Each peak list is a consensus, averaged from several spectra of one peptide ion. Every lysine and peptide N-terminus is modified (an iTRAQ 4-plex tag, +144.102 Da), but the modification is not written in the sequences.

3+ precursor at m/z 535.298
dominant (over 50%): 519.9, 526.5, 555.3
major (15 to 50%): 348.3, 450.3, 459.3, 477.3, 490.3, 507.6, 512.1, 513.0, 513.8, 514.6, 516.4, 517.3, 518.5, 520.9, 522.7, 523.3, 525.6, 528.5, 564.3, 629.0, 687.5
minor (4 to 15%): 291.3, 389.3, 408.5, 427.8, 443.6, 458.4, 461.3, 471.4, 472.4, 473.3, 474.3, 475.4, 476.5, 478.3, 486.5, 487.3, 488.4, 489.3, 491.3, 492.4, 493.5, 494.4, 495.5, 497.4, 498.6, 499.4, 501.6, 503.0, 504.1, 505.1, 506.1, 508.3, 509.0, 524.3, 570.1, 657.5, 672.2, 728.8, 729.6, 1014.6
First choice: IASGDVPETIEGK
Certainty: highly likely
Chemical formula: C64[13C]6H118N16[15N]2O24
Theoretical neutral mass: 1602.8708 Da
Matched intensity: 27%
Backbone bonds with an ion: 7 of 12
What each peak is:
291.3  y1+
348.3  y2+
477.3  y3+
509.0  y8++
473.3  b4+
687.5  b6+
1014.6  b9+
564.3  b10++
629.0  b11++
657.5  b12++
450.3  y7-H2O++
555.3  b10-H2O++
459.3  y7++ or y3-H2O+
478.3  y3+ iso1

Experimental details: This one is from Arabidopsis thaliana. These are CID spectra. Fragment m/z values are accurate only to about 0.5.